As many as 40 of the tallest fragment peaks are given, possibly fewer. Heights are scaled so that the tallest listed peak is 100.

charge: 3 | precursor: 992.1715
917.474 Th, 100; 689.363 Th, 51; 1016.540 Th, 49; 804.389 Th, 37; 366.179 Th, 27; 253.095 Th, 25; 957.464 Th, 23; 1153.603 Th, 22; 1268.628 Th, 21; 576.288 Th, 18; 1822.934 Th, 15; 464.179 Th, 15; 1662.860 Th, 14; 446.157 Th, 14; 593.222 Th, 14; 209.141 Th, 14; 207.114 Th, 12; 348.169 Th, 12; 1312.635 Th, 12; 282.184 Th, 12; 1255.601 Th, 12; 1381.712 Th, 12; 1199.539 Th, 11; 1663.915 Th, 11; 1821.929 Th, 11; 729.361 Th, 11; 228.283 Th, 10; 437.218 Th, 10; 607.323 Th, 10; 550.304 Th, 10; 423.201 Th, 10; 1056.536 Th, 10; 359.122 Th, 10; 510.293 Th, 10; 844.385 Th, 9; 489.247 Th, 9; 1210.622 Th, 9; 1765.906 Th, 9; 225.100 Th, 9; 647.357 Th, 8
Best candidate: FSNDEIALH[Carbamidomethyl]DLPAIIDHVLDISGQER, long shot, 30%; FSNDEIALHD[Carbamidomethyl]LPAIIDHVLDISGQER, long shot, 5%; something unlisted, likely, 65%
Same sequence; the site is what is uncertain.
Labelled peaks (top candidate):
m/z 207.114: a2
m/z 225.100: internal DH-CO
m/z 253.095: internal DH
m/z 282.184: internal LPA
m/z 359.122: internal NDE
m/z 366.179: internal IDH
m/z 423.201: internal LH[Carbamidomethyl]D
m/z 446.157: internal SNDE
m/z 464.179: b4
m/z 489.247: y4
m/z 510.293: internal PAIID
m/z 593.222: b5
m/z 647.357: internal PAIIDH
m/z 689.363: y6
m/z 804.389: y7
m/z 917.474: y8
m/z 1016.540: y9
m/z 1153.603: y10
m/z 1199.539: b10
m/z 1268.628: y11
m/z 1312.635: b11
m/z 1381.712: y12
m/z 1821.929: b16
m/z 1822.934: b16+i

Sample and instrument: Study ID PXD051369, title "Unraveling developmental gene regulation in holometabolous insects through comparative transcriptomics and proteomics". The sample is from Bombyx mori. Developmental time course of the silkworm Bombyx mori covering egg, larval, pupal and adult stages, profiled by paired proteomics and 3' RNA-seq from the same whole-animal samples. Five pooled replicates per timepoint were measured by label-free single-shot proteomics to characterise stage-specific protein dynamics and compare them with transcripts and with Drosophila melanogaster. Sample conditions: material: whole animal; time: egg, freshly laid (white); stage: egg. Digestion: trypsin. Fragmentation: HCD; instrument: Orbitrap Exploris 480.